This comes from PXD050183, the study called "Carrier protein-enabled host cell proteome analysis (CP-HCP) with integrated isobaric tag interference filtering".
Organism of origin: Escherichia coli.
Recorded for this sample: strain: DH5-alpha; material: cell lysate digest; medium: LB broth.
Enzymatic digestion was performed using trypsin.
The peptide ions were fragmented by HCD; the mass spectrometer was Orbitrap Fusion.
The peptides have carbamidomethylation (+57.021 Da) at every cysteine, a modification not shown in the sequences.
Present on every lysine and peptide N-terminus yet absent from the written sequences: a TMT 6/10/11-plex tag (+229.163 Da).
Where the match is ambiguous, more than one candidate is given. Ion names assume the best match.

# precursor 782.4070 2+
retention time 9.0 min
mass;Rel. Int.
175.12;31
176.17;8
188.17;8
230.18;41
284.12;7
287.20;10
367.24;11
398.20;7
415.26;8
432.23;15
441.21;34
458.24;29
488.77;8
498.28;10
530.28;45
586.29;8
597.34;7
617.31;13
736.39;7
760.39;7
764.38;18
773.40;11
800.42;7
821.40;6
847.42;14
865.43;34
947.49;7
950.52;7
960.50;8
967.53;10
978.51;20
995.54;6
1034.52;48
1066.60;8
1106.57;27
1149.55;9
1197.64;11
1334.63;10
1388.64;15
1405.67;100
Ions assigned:
- y1, 175.12
- y4, 458.24
- y5, 586.29
- y7, 800.42
- y8, 947.49
- y9, 1034.52
- y10, 1149.55
- b2, 415.26
- b3, 530.28
- b4, 617.31
- b5, 764.38
- b6, 865.43
- b7, 978.51
- b8, 1106.57
- y4-NH3, 441.21
- b6-H2O, 847.42
- b7-H2O, 960.50
- a5, 736.39
- a7, 950.52
- p-H2O++, 773.40
- internal PGE, 284.12
Candidate: GQDSFTIQPGER 99%
Modifications: only the fixed ones; Elemental formula: C64[13C]4H107N18[15N]O23; Theoretical neutral mass: 1562.7892 Da; Intensity explained: 57%; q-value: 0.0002; Protein match: Deoxyuridine 5'-triphosphate nucleotidohydrolase (dut, P64007); Measured neutral mass: 1562.799 Da; Order not fixed by the main ion series: G1-Q2, P9-E11